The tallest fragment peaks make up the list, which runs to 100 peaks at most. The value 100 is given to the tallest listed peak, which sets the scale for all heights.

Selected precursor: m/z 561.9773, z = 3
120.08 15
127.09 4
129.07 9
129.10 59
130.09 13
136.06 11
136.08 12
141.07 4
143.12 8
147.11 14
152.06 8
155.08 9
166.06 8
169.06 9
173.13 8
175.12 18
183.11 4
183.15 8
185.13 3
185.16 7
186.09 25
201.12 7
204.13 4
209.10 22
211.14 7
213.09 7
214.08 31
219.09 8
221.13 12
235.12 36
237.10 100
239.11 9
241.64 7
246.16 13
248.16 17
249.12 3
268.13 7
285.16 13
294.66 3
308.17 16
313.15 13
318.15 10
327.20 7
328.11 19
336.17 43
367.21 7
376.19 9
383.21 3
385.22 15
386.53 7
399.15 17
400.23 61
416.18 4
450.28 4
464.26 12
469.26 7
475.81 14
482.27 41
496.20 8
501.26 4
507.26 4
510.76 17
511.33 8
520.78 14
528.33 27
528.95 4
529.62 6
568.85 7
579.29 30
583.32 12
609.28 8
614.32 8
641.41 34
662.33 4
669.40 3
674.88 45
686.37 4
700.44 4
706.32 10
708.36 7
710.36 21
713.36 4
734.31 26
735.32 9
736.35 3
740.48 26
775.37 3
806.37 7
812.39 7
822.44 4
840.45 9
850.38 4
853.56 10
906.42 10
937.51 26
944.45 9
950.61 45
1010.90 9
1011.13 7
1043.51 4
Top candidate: (fo)-AHVPDDAPIVLKPGAR
Confidence: 0.80
Precursor neutral mass: 1682.910 Da
Fragment assignments:
b2 237.10
y4 400.23
y13++ 674.88
y9 950.61
b3 336.17
y6 641.41
y5 528.33
y7 740.48
b7 734.31
a2 209.10
int(PDD) 328.11
y1 175.12
int(PDDA) 399.15
a3 308.17
y9++ 475.81
y2 246.16
a7 706.32
b3-H2O 318.15
y8 853.56
b9 944.45
y10++ 511.33
b2-H2O 219.09
int(PDDAPI) 609.28
int(PDDAP) 496.20
y11++ 568.85
b10 1043.51
b8++ 416.18
y4-NH3 383.21

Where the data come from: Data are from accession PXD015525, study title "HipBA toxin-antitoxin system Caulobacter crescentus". Sample organism: Caulobacter vibrioides NA1000. Experimental condition: strain: NA1000; material: cells; genotype: wild type; time: exponential phase; medium: PYE; extract: SCX fraction, IMAC phosphopeptide enrichment. Digestion: trypsin. Instrument used: Q Exactive. Fragmentation used: HCD.